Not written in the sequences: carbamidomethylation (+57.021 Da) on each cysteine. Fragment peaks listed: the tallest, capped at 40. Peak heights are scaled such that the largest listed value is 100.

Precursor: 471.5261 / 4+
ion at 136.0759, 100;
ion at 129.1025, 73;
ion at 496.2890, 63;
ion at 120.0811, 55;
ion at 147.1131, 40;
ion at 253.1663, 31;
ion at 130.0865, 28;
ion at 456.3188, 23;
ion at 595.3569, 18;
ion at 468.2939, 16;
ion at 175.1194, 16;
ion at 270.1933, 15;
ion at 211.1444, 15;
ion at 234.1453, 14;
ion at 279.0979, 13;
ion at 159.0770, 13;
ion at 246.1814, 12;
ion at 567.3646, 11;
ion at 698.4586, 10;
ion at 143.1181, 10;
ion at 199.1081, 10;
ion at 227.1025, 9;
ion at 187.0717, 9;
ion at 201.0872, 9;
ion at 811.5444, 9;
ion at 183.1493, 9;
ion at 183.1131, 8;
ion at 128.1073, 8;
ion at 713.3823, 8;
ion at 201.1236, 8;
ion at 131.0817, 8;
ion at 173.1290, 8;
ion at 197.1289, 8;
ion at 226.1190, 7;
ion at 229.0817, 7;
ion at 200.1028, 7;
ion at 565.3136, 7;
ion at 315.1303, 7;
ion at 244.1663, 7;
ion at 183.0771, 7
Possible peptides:
1. IRPEVYDAQINKPLVK - 0.99
Calculated mass: 1882.0676 Da
Precursor mass error: +4.1 ppm
Share of listed intensity explained: 76%
Bond coverage: 8 of 15
From protein: Right handed beta helix domain-containing protein (TDE_2313, Q73KA6)
Position in protein: 778-793
Taxon: Treponema denticola
Peak identities:
  147.1131 y1
  246.1814 y2
  456.3188 y4
  698.4586 y6
  811.5444 y7
  270.1933 b2
  496.2890 b4
  595.3569 b5
  129.1025 y1-H2O
  130.0865 y1-NH3
  253.1663 b2-NH3
  175.1194 b3-H2O²⁺
  468.2939 a4
  567.3646 a5
  159.0770 int DA-CO
  183.1493 int PL-CO
  187.0717 int DA
  199.1081 int PE-CO
  200.1028 int AQ
  211.1444 int PL
  227.1025 int PE
  279.0979 int YD
  315.1303 int DAQ
  136.0759 imm(Y)

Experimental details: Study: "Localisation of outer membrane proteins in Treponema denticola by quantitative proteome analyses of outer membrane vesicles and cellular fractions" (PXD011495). Origin (species): Treponema denticola ATCC 35405. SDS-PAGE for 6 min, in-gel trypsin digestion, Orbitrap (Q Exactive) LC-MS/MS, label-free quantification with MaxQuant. Conditions of this sample: strain: ATCC 35405. Digested with trypsin. The mass spectrometer used was Q Exactive, with HCD as the fragmentation method.